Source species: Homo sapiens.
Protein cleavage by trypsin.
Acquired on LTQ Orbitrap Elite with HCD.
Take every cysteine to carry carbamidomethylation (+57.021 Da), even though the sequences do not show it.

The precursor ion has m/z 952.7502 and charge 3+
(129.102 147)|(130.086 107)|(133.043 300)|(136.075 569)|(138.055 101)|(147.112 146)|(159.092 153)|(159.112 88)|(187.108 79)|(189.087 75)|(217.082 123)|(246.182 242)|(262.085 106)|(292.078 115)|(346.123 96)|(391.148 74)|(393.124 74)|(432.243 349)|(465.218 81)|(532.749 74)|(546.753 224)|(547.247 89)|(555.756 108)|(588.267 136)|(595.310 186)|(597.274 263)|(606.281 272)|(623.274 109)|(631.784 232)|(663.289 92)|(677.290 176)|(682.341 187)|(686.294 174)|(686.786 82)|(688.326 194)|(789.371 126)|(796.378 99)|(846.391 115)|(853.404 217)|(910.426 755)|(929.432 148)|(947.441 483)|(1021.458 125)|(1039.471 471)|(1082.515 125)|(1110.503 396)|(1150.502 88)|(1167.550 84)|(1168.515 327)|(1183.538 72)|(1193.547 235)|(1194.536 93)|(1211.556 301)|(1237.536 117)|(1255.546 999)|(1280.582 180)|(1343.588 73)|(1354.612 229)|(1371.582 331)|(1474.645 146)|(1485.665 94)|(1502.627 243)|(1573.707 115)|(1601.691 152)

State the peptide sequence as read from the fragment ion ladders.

The neutral mass calculated from the precursor m/z 952.7502 and charge 3+ is 2855.229 Da.

From the C-terminus, the y series, with water plus one proton (19.018) as its origin:
y1 147.112: +128.094 = K
y2 246.182: +99.070 = V
y(n) 432.243: +186.061 = tentatively W, or A + D, or E + G, order unknown
y(n) 595.310: +163.067 = Y
y(n) 682.341: +87.031 = S
y(n) 796.378: +114.037 = N
y(n) 853.404: +57.026 = G
y(n) 910.426: +57.022 = G
y(n) 1039.471: +129.045 = E
y(n) 1168.515: +129.044 = E
y(n) 1255.546: +87.031 = S
y(n) 1354.612: +99.066 = V
y(n) 1485.665: +131.053 = M
From the end of the y ladder to the whole peptide (MH+): 1370.57 = a gap of unknown composition

For the b series, read from the N-terminus and start from a proton (1.007):
b2 187.108: +186.101 = tentatively S + V, order unknown
b(n) 688.326: +501.218 = a gap of unknown composition
b(n) 789.371: +101.045 = T
b(n) 846.391: +57.020 = G
b(n) 947.441: +101.050 = T
b(n) 1110.503: +163.062 = Y
b(n) 1211.556: +101.053 = T
b(n) 1371.582: +160.026 = C(+57.02)
b(n) 1502.627: +131.045 = M
b(n) 1601.691: +99.064 = V

The steps fix {186.101}{501.218}TGTYTCMVSEEGGNSY{186.061}VK, where a mass stands for residues that they leave open.

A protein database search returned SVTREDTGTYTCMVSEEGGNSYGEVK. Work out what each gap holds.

SV accounts for the 186.101 gap (calc. 186.100).
TRED accounts for the 501.218 gap (calc. 501.218).
GE accounts for the 186.061 gap (calc. 186.064).
The peptide's calculated mass is 2855.223 Da.

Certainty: 0.99
Fragment assignments:
147.11  y1
246.18  y2
432.24  y4
595.31  y5
682.34  y6
796.38  y7
853.40  y8
910.43  y9
1039.47  y10
1168.52  y11
1255.55  y12
1354.61  y13
1485.67  y14
187.11  b2
688.33  b6
789.37  b7
846.39  b8
947.44  b9
1110.50  b10
555.76  b10^2+
1211.56  b11
606.28  b11^2+
1371.58  b12
686.29  b12^2+
1502.63  b13
1601.69  b14
129.10  y1-H2O
130.09  y1-NH3
1021.46  y10-H2O
1150.50  y11-H2O
1237.54  y12-H2O
929.43  b9-H2O
465.22  b9-H2O^2+
546.75  b10-H2O^2+
547.25  b10-NH3^2+
1193.55  b11-H2O
1194.54  b11-NH3
597.27  b11-H2O^2+
677.29  b12-H2O^2+
159.11  a2
1082.52  a10
1343.59  a12
1573.71  a14
189.09  int DT-CO
217.08  int DT
262.09  int TC
292.08  int CM
346.12  int EDT
391.15  int CMV
393.12  int TCM
133.04  C(cam) immonium
136.08  Y immonium